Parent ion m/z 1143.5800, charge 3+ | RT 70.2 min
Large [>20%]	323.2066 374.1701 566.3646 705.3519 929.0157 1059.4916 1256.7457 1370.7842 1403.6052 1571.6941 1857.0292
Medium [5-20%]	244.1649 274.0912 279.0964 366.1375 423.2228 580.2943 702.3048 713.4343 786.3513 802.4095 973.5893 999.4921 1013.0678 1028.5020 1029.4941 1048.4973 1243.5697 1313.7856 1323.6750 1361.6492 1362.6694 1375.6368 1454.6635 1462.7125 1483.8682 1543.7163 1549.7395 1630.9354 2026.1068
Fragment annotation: {"y2": 244.1649, "y5": 566.3646, "y6": 713.4343, "y8": 973.5893, "y11": 1256.7457, "y13": 1370.7842, "y14": 1483.8682, "y15": 1630.9354, "y17": 1857.0292, "y17^2": 929.0157, "y19^2": 1013.0678, "int. PPK": 323.2066, "int. PEF": 374.1701}
Likeliest peptide: (ac)-VESKYGPPC(cam)PSC(cam)PAPEFLGGPSVFLFPPKPK
Posterior probability: 90%
Modified residues: acetylation on the N-terminus, carbamidomethylation on C9 and carbamidomethylation on C12
Mass error: +5.7 ppm
Intensity explained: 47%
Bond coverage: 10 of 30
Protein match: Immunoglobulin heavy constant gamma 4 (IGHG4, P01861)
Protein positions: 98-128
Neutral mass: 3427.718 Da
Order taken from the database: V1-C12, P13-A14, P15-E16, P21-V23, F24-L25, P27-K29, P30-K31

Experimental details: The sample was taken from Homo sapiens. The sample: material: serum antibodies; extract: desmoglein affinity-purified (bound) fraction; method: LC-MS/MS, Q Exactive Plus. Enzyme used for proteolysis: trypsin. Precursors were fragmented using HCD.